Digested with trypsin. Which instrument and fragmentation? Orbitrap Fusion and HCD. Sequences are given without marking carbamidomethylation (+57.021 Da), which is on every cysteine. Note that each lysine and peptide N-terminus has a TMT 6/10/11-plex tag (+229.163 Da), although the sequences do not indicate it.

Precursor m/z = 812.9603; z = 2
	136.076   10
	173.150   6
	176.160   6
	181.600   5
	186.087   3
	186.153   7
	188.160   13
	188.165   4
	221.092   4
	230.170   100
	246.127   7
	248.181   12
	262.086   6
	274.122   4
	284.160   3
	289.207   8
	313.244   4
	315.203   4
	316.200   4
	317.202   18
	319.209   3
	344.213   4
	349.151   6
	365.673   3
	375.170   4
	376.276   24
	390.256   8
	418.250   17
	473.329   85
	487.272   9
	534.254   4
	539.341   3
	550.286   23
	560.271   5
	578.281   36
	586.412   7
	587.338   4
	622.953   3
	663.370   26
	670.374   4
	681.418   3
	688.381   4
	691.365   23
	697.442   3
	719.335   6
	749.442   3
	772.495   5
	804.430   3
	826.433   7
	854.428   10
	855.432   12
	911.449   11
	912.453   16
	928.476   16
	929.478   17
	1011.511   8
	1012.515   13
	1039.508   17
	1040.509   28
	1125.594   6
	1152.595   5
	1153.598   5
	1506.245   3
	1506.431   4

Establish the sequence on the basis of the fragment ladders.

Given a precursor m/z of 812.9603 and a charge of 2+, the neutral mass equals 1623.906 Da.

From a start of water plus a proton (19.018), the y ions read from the C-terminal end:
y1 376.276: +357.258 = K(+229.16)
y2 473.329: +97.053 = P
y3 586.412: +113.083 = L/I
MH+ minus the last y ion: 1038.50 = an open gap

The b series goes from the N-terminus, and its starting value is a proton (1.007):
b1 317.202: +316.195 = S with the terminal +229.16
b2 418.250: +101.048 = T
b3 578.281: +160.031 = C(+57.02)
b4 691.365: +113.084 = L/I
b5 854.428: +163.063 = Y
b6 911.449: +57.021 = G
b7 1039.508: +128.059 = Q
b8 1152.595: +113.087 = L/I
What is left from the last b ion to MH+ less water: 454.31 = maybe K(+229.16) + P; order not shown

STCLYGQLPK matches; calculated mass 1623.906 Da. The masses do not tell L from I, so that choice is not read from the ladders.

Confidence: 99%
Fragment assignments:
m/z 230.170: intact tag
m/z 473.329: y2
m/z 578.281: b3
m/z 663.370: a4
m/z 376.276: y1
m/z 550.286: a3
m/z 691.365: b4
m/z 317.202: b1
m/z 1039.508: b7
m/z 418.250: b2
m/z 911.449: b6
m/z 854.428: b5
m/z 136.076: imm(Y)
m/z 289.207: a1
m/z 390.256: a2
m/z 1011.511: a7
m/z 826.433: a5
m/z 586.412: y3
m/z 246.127: int. CL-28
m/z 349.151: int. YGQ
m/z 262.086: int. TC
m/z 560.271: b3-18
m/z 1153.598: b8 13C
m/z 1152.595: b8
m/z 375.170: int. TCL
m/z 274.122: int. CL
m/z 221.092: int. YG
m/z 697.442: y4-17
m/z 186.087: int. GQ